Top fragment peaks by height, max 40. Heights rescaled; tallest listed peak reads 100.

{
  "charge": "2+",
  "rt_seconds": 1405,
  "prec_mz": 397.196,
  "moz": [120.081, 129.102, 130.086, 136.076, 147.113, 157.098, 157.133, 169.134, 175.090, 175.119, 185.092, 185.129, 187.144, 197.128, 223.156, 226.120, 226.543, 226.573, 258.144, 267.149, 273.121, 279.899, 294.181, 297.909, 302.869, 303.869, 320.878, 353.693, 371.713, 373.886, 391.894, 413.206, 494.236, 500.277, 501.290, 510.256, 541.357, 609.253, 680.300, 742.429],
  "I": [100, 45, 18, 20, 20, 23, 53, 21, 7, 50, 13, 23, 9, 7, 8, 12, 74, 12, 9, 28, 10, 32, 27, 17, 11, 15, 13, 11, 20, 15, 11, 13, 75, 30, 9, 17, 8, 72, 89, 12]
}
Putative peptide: IADGFDR
Confidence: strong
Molecular formula: C34H52N10O12; Cleavages seen: 4 of 6; Residues whose order the peaks leave open: G4-D6
Labelled peaks: immonium F = 120.08, a2 = 157.13, y1 = 175.12, b2 = 185.13, y2-NH3 = 273.12, y4 = 494.24, y6 = 680.30

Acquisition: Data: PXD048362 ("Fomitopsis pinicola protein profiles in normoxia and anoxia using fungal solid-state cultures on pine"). The biological material was derived from Fomitopsis pinicola. Proteolysis: trypsin. MS/MS acquired on Orbitrap Exploris 480.